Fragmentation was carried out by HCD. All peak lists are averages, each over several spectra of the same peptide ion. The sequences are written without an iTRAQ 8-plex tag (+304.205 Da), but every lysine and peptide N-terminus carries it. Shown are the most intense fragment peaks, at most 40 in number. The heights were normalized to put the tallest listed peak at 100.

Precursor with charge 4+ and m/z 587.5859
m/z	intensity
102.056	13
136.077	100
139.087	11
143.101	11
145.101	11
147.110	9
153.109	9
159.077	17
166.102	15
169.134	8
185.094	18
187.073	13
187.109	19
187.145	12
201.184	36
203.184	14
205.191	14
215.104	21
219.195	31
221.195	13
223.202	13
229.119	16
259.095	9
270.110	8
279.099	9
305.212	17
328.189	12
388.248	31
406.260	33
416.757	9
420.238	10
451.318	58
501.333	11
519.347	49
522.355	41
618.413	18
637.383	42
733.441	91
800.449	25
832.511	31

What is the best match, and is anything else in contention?
TIVDVLDATTTLYN(+0.98)AK
Certainty: 99%
Also possible: none in contention

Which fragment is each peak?
136.08 is imm. Y, 159.08 is int(DA-CO), 187.07 is int(DA), 187.11 is int(VD-CO), 215.10 is int(VD), 229.12 is int(LD), 279.10 is int(YN(+0.98)), 305.21 is cleaved tag, 328.19 is int(IVD), 406.26 is b1, 451.32 is y1, 501.33 is b2-H2O, 519.35 is b2, 522.36 is y2, 618.41 is b3, 637.38 is y3, 733.44 is b4, 800.45 is y4, 832.51 is b5